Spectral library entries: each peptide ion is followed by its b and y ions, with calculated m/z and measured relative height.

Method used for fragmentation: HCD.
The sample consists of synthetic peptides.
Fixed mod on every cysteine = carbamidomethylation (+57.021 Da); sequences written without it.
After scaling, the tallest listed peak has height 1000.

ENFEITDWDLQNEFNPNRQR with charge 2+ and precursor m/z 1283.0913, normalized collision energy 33
(175.12 50) y1
(244.09 33) b2
(303.18 34) y2
(391.16 48) b3
(520.20 57) b4
(633.29 28) b5
(651.82 7) y10^2
(670.37 36) y5
(708.36 622) y11^2
(765.87 42) y12^2
(858.91 1000) y13^2
(916.43 28) y14^2
(931.49 38) y7
(966.95 31) y15^2
(1023.49 77) y16^2
(1035.44 10) b8
(1060.53 9) y8
(1150.47 8) b9
(1218.57 50) y19^2
(1415.71 38) y11

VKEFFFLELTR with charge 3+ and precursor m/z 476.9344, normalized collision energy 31
(175.12 153) y1
(228.17 42) b2
(276.17 143) y2
(389.25 436) y3
(504.28 57) b4
(518.29 1000) y4
(631.38 461) y5
(651.35 180) b5
(665.36 33) y10^2
(778.45 89) y6
(798.42 214) b6
(911.50 40) b7

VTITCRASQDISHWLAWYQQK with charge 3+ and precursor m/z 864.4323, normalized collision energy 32
(147.11 903) y1
(201.12 602) b2
(275.17 340) y2
(314.21 162) b3
(403.23 204) y3
(566.29 600) y4
(566.77 158) b10^2
(731.39 188) b6
(735.36 605) b13^2
(752.37 337) y5
(802.42 201) b7
(823.41 656) y6
(828.40 473) b14^2
(884.94 271) b15^2
(920.46 611) b16^2
(936.49 375) y7
(1122.57 456) y8
(1132.54 1000) b10
(1245.63 328) b11
(1246.61 240) y20^2
(1332.66 582) b12
(1346.66 144) y10

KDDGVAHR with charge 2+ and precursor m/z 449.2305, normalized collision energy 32
(175.12 429) y1
(244.13 44) b2
(312.18 36) y2
(359.16 37) b3
(383.21 218) y3
(539.30 539) y5
(654.33 464) y6
(723.34 50) b7
(769.36 1000) y7

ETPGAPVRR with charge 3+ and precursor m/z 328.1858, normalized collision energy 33
(175.12 351) y1
(215.65 6) y3^2
(231.10 20) b2
(264.17 407) y4^2
(299.69 143) y5^2
(328.20 1000) y6^2
(331.22 18) y2
(376.73 628) y7^2
(427.25 8) y8^2
(430.29 24) y3
(527.34 142) y4
(598.38 25) y5
(655.40 103) y6

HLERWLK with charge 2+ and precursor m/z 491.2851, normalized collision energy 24
(147.11 295) y1
(251.15 750) b2
(260.20 71) y2
(361.69 70) b5^2
(380.19 100) b3
(418.23 668) b6^2
(422.76 88) y6^2
(446.28 47) y3
(536.29 73) b4
(602.38 181) y4
(722.37 88) b5
(731.42 1000) y5
(835.46 417) b6
(844.50 733) y6

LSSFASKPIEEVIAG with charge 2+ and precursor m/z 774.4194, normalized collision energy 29
(147.08 110) y2
(201.12 145) b2
(260.16 177) y3
(435.22 57) b4
(506.26 81) b5
(530.79 57) b10^2
(593.29 62) b6
(595.31 1000) b11^2
(630.85 409) y12^2
(644.84 542) b12^2
(701.38 98) b13^2
(721.39 145) b7
(931.52 65) b9
(1042.58 39) y10
(1060.57 144) b10
(1189.61 569) b11
(1260.68 65) y12
(1288.68 702) b12

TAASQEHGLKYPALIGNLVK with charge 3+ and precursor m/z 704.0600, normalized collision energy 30
(147.11 393) y1
(173.09 808) b2
(244.13 240) b3
(246.18 126) y2
(459.22 40) b5
(462.80 878) y9^2
(473.31 48) y4
(512.26 78) b10^2
(530.33 279) y5
(544.33 197) y10^2
(593.80 415) b11^2
(608.38 89) y11^2
(643.41 291) y6
(677.84 94) b13^2
(734.38 106) b14^2
(756.50 296) y7
(761.96 206) y14^2
(782.34 74) b8
(790.93 134) b15^2
(826.48 228) y15^2
(827.53 263) y8
(876.46 188) b17^2
(890.51 133) y16^2
(895.43 257) b9
(924.59 1000) y9
(934.03 420) y17^2
(969.54 882) y18^2
(1005.06 146) y19^2
(1023.52 182) b10
(1087.65 158) y10
(1186.59 89) b11
(1215.75 67) y11

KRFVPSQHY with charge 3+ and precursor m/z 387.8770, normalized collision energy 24
(182.08 180) y1
(266.17 388) b4^2
(285.20 28) b2
(314.70 146) b5^2
(316.15 863) y5^2
(319.14 134) y2
(358.22 37) b6^2
(432.27 29) b3
(447.20 29) y3
(490.77 267) b8^2
(517.26 52) y8^2
(531.34 318) b4
(534.23 318) y4
(631.28 1000) y5
(843.48 46) b7

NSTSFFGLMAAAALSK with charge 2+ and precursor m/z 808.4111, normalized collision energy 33
(147.11 133) y1
(202.08 609) b2
(234.14 347) y2
(303.13 88) b3
(347.23 239) y3
(390.16 71) b4
(418.27 325) y4
(489.30 333) y5
(537.23 34) b5
(560.34 328) y6
(631.38 427) y7
(684.30 29) b6
(762.42 557) y8
(854.40 23) b8
(875.50 220) y9
(932.52 1000) y10
(1079.59 844) y11
(1226.66 276) y12
(1313.69 283) y13
(1414.74 84) y14

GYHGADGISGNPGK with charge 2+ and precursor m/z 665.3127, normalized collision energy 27
(147.11 67) y1
(204.13 24) y2
(221.09 7) b2
(301.19 367) y3
(358.15 336) b3
(415.17 76) b4
(415.23 21) y4
(458.20 18) b10^2
(472.25 46) y5
(486.21 85) b5
(515.22 18) b11^2
(555.27 1000) y12^2
(559.28 96) y6
(563.75 8) b12^2
(592.26 20) b13^2
(601.24 117) b6
(636.80 46) y13^2
(658.26 29) b7
(672.37 12) y7
(729.39 125) y8
(771.34 92) b8
(844.42 92) y9
(858.37 34) b9
(915.45 90) y10
(972.47 381) y11
(1029.44 312) b11
(1109.53 17) y12
(1183.51 18) b13

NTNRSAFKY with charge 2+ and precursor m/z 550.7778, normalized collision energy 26
(182.08 293) y1
(216.10 49) b2
(310.18 185) y2
(396.19 8) b7^2
(443.23 17) y7^2
(457.24 45) y3
(460.24 260) b8^2
(486.24 26) b4
(493.76 59) y8^2
(528.28 34) y4
(573.27 26) b5
(615.31 11) y5
(644.31 233) b6
(771.41 12) y6
(791.38 1000) b7
(885.46 53) y7
(919.47 98) b8
(986.51 10) y8

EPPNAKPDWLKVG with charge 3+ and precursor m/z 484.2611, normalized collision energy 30
(175.11 181) y2
(227.10 48) b2
(303.20 288) y3
(407.73 209) y7^2
(416.29 110) y4
(471.77 219) y8^2
(507.29 115) y9^2
(564.31 312) y10^2
(602.37 115) y5
(612.84 1000) y11^2
(717.39 33) y6
(814.45 431) y7
(942.54 39) y8
(1013.58 39) y9